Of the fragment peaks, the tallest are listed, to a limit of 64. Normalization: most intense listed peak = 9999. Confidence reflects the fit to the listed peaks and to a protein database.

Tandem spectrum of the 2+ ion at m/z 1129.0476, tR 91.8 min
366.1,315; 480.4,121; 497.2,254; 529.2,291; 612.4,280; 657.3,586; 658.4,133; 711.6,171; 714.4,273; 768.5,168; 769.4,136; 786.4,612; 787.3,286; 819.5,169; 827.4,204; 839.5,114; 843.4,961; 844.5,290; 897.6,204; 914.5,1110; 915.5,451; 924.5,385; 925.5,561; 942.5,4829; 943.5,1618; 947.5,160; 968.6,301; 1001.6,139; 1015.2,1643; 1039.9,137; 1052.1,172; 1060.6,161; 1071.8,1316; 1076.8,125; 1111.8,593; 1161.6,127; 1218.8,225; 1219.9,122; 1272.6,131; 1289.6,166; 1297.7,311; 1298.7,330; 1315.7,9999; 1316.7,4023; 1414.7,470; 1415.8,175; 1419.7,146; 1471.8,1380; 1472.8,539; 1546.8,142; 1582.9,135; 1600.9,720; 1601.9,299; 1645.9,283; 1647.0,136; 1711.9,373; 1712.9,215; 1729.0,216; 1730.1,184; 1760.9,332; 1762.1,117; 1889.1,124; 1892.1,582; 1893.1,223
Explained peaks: 1315.7 -> y(11), 942.5 -> b(8), 1316.7 -> y(11)+i, 1015.2 -> y(17)²⁺, 943.5 -> b(8)+i, 1471.8 -> y(13), 1071.8 -> y(18)²⁺, 914.5 -> a(8), 843.4 -> b(7), 1600.9 -> y(14), 786.4 -> b(6), 657.3 -> b(5), 1892.1 -> y(16), 925.5 -> b(8)-NH3, 1472.8 -> y(13)+i, 1414.7 -> y(12), 924.5 -> b(8)-H2O, 1711.9 -> y(15)-NH3, 1760.9 -> b(15), 1298.7 -> y(11)-NH3, 1297.7 -> y(11)-H2O, 968.6 -> y(8), 1601.9 -> y(14)+i, 529.2 -> b(4), 844.5 -> b(7)+i, 787.3 -> b(6)+i, 1645.9 -> b(14), 612.4 -> y(5), 1218.8 -> y(10), 1893.1 -> y(16)+i, 1729.0 -> y(15), 1712.9 -> y(15)-NH3+i, 1730.1 -> y(15)+i, 1415.8 -> y(12)+i, 1546.8 -> b(13), 1647.0 -> b(14)+i, 1582.9 -> y(14)-H2O, 658.4 -> b(5)+i, 1272.6 -> b(11)-NH3, 1219.9 -> y(10)+i, 839.5 -> y(7)
Candidates, best first:
  DIHYQEGVPSYEQVDQLTK(+8.01), firm, 99%
Molecular formula: C93[13C]6H149N23[15N]2O35
Calculated monoisotopic mass: 2256.0790 Da
Matched intensity: 89%
Protein: Staphopain B (sspB, Q99V46)
Protein positions: 299-317
Precursor neutral mass: 2256.081 Da
Order not fixed by the main ion series: S10-Y11, Q16-K19

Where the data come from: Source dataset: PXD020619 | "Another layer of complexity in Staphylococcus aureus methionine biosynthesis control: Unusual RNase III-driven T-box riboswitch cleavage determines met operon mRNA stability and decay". Sample from Staphylococcus aureus subsp. aureus str. Newman. Enzymatic digestion was performed using trypsin. MS2 fragmentation method: CID. Fragment tolerance: 0.5 m/z.